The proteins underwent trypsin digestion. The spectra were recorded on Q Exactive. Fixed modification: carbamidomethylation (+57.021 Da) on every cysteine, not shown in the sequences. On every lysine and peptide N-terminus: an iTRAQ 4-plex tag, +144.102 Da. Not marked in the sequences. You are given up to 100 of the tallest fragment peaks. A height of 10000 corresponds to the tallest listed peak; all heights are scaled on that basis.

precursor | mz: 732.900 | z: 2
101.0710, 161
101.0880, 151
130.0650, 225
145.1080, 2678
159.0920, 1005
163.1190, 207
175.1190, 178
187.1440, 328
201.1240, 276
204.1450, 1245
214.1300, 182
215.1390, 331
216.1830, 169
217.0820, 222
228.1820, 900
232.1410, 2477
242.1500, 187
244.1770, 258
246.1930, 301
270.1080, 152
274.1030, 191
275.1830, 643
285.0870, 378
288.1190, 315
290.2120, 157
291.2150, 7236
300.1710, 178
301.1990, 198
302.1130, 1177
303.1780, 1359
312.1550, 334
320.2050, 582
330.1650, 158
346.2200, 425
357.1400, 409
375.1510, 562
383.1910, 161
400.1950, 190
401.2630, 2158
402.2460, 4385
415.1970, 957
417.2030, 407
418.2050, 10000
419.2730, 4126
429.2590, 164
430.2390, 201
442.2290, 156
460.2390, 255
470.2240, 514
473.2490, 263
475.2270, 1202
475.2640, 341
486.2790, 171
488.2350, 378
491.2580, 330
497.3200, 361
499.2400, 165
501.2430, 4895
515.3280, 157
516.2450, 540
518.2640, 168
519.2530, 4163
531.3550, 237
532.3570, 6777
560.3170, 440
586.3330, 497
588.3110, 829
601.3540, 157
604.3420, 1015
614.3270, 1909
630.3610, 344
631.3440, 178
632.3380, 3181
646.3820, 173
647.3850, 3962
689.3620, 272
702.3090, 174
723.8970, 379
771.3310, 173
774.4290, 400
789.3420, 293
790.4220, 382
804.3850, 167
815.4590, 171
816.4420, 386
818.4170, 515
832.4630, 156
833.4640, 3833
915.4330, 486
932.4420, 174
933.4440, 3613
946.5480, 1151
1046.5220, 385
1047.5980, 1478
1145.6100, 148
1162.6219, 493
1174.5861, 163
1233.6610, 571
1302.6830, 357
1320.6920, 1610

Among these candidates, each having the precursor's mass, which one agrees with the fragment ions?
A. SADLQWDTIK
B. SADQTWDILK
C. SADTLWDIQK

Candidate C: SADTLWDIQK. Matching b and y ions: 8 for A, 8 for B and 18 for C.

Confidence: 99%
Labelled peaks: {"291.2150": "y1+", "419.2730": "y2+", "532.3570": "y3+", "647.3850": "y4+", "833.4640": "y5+", "946.5480": "y6+", "1047.5980": "y7+", "1162.6219": "y8+", "1233.6610": "y9+", "232.1410": "b1+", "303.1780": "b2+", "418.2050": "b3+", "519.2530": "b4+", "632.3380": "b5+", "818.4170": "b6+", "933.4440": "b7+", "1046.5220": "b8+", "1174.5861": "b9+", "401.2630": "y2-H2O+", "402.2460": "y2-NH3+", "515.3280": "y3-NH3+", "630.3610": "y4-NH3+", "815.4590": "y5-H2O+", "816.4420": "y5-NH3+", "400.1950": "b3-H2O+", "501.2430": "b4-H2O+", "614.3270": "b5-H2O+", "915.4330": "b7-H2O+", "204.1450": "a1+", "275.1830": "a2+", "491.2580": "a4+", "604.3420": "a5+", "790.4220": "a6+", "723.8970": "prec-H2O++", "187.1440": "int. TL-CO", "215.1390": "int. TL", "217.0820": "int. DT", "242.1500": "int. IQ", "270.1080": "int. ADT-H2O", "288.1190": "int. ADT", "300.1710": "int. LW", "302.1130": "int. WD", "312.1550": "int. DTL-H2O", "330.1650": "int. DTL", "415.1970": "int. LWD", "516.2450": "int. DTLW", "101.0710": "immonium Q", "159.0920": "immonium W", "145.1080": "intact tag"}